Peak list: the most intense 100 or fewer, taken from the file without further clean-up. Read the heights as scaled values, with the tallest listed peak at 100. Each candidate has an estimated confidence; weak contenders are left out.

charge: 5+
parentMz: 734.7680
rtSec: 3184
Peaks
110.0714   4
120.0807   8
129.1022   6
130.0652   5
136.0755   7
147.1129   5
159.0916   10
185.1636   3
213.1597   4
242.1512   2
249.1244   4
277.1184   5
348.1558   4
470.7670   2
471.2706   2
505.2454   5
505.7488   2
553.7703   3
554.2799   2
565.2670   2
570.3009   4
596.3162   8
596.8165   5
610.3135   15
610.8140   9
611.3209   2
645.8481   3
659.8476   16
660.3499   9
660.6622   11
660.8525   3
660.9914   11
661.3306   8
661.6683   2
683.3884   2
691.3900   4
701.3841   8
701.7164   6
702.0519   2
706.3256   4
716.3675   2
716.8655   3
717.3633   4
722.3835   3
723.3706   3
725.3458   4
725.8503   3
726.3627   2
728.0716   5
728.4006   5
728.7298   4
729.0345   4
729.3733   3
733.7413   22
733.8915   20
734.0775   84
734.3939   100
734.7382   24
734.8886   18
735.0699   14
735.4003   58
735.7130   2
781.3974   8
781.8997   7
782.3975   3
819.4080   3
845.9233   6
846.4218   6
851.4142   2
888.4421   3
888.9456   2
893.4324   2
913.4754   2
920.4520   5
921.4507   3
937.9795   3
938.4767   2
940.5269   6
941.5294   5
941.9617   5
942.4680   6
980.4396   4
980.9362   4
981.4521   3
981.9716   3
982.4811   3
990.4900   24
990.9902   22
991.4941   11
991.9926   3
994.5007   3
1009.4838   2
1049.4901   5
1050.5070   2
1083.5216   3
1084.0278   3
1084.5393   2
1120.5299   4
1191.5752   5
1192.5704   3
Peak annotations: 147.1129 -> y1, 570.3009 -> y5, 683.3884 -> y6, 941.9617 -> y17++, 990.4900 -> y18++, 660.6622 -> y18+++, 1083.5216 -> y20++, 717.3633 -> y33^5, 471.2706 -> b5, 851.4142 -> b8, 1009.4838 -> b10, 505.2454 -> b10++, 553.7703 -> b11++, 610.3135 -> b12++, 659.8476 -> b13++, 781.3974 -> b15++, 845.9233 -> b16++, 1050.5070 -> b21++, 129.1022 -> y1-H2O, 981.9716 -> y18-NH3++, 706.3256 -> b7-NH3, 185.1636 -> IV-CO internal, 213.1597 -> IV internal, 242.1512 -> QL internal, 110.0714 -> immonium H, 120.0807 -> immonium F, 136.0755 -> immonium Y, 159.0916 -> immonium W, 505.7488 -> b10++ isotope, 610.8140 -> b12++ isotope, 611.3209 -> b12++ 2nd isotope, 660.3499 -> b13++ isotope, 660.8525 -> b13++ 2nd isotope, 660.9914 -> y18+++ isotope, 661.3306 -> y18+++ 2nd isotope, 661.6683 -> y18+++ 3rd isotope, 781.8997 -> b15++ isotope, 782.3975 -> b15++ 2nd isotope, 846.4218 -> b16++ isotope, 942.4680 -> y17++ isotope, 982.4811 -> y18-NH3++ isotope, 990.9902 -> y18++ isotope, 991.4941 -> y18++ 2nd isotope, 991.9926 -> y18++ 3rd isotope, 1084.0278 -> y20++ isotope
Match: SGARVDHQTGPIVWGEPGTN(-17.03)GQHAFYQLIHQGTK
Match confidence: unlikely, 25%
Other contenders: SGARVDHQTGPIVWGEPGTNGQ(-17.03)HAFYQLIHQGTK [unlikely, 5%]
Same sequence; the site is what is uncertain.

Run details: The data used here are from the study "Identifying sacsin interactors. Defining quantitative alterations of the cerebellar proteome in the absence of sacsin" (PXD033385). The study's record names Homo sapiens and Mus musculus. Conditions of this sample: strain: C57BL/6; material: cerebellum; genotype: Sacs knockout; extract: whole tissue lysate (8 M urea); method: Orbitrap Exploris 480. The enzyme used for digestion was trypsin. Precursor fragmentation: HCD.